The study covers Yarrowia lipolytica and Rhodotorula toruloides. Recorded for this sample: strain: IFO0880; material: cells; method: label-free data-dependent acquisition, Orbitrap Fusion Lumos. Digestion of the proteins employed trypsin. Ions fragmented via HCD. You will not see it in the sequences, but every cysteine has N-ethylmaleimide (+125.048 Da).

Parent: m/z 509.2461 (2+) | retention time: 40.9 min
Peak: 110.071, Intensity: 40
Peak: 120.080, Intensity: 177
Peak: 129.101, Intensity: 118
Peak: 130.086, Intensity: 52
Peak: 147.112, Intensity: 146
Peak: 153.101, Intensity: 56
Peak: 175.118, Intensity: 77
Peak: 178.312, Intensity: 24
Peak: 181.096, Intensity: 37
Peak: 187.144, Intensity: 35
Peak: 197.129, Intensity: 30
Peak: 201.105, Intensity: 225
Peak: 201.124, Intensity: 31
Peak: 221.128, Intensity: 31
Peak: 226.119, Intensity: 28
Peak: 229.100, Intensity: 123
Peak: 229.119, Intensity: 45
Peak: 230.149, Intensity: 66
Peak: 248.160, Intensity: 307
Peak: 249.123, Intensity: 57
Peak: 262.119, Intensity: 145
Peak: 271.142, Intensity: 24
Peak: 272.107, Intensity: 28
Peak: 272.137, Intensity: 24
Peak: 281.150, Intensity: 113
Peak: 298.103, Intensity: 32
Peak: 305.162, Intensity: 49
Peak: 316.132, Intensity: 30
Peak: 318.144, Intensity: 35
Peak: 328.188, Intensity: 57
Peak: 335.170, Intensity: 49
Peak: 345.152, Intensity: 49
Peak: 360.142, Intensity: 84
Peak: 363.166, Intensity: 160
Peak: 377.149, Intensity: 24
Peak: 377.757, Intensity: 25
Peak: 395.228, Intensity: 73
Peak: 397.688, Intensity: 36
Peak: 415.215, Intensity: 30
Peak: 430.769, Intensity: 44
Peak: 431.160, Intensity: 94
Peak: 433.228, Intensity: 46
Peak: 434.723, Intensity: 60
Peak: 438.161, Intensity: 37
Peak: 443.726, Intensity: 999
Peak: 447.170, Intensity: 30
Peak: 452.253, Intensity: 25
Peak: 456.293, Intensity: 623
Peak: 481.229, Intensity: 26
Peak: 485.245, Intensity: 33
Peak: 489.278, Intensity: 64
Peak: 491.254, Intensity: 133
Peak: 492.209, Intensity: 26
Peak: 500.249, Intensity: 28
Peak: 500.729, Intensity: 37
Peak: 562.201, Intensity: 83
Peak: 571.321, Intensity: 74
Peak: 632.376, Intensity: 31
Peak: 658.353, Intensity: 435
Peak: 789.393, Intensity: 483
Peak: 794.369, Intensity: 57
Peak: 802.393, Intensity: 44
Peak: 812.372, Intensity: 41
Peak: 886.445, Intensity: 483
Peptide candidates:
  MPMSDPALR (confident)
Calculated mass: 1016.4783 Da
Error: -0.7 ppm
Intensity explained: 58%
Cleavages seen: 6 of 8
Precursor neutral mass: 1016.478 Da
Order not shown by the fragments: P6-L8
Ion assignments: 175.118 -> y1 | 201.105 -> a2 | 229.100 -> b2 | 316.132 -> int(PMS) | 360.142 -> b3 | 431.160 -> int(PMSD) | 434.723 -> y8-H2O 2+ | 443.726 -> y8 2+ | 447.170 -> b4 | 456.293 -> y4 | 500.729 -> parent-NH3 2+ | 562.201 -> b5 | 571.321 -> y5 | 658.353 -> y6 | 789.393 -> y7 | 886.445 -> y8